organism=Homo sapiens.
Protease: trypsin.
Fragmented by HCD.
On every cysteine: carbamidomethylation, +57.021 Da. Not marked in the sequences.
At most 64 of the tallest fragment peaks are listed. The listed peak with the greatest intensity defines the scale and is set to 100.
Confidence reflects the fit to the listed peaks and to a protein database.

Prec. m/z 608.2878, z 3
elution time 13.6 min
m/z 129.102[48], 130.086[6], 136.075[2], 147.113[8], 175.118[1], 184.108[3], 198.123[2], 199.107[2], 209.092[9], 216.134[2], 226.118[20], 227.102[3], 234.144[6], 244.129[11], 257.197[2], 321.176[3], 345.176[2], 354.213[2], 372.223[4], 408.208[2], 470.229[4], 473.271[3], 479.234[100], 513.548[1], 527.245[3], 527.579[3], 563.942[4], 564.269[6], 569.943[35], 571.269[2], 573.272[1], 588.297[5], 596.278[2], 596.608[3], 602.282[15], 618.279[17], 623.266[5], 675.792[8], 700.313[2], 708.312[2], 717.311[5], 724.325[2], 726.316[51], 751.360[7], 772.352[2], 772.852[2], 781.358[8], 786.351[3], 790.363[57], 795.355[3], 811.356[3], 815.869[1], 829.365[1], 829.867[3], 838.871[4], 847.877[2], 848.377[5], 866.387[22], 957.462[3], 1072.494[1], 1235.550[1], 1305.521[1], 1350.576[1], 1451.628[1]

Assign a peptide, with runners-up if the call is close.
DKKTDYDTREYSSSK (prob. 99%)

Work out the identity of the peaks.
129.102	y1-H2O
130.086	y1-NH3
136.075	immonium Y
147.113	y1
216.134	a2
226.118	b2-H2O
227.102	b2-NH3
234.144	y2
244.129	b2
257.197	int. KK
321.176	y3
345.176	int. KTD
354.213	b3-H2O
372.223	b3
408.208	y4
470.229	y8-H2O++
473.271	b4
479.234	y8++
527.245	y13+++
527.579	y13+++ 13C
569.943	y14+++
571.269	y5
588.297	b5
602.282	precursor-H2O+++
618.279	y10++
675.792	y11++
700.313	y6
717.311	y12-H2O++
726.316	y12++
751.360	b6
781.358	y13-H2O++
786.351	b13-H2O++
790.363	y13++
795.355	b13++
829.867	b14-H2O++
838.871	b14++
848.377	b7-H2O
866.387	b7
957.462	y8
1072.494	y9
1235.550	y10
1350.576	y11
1451.628	y12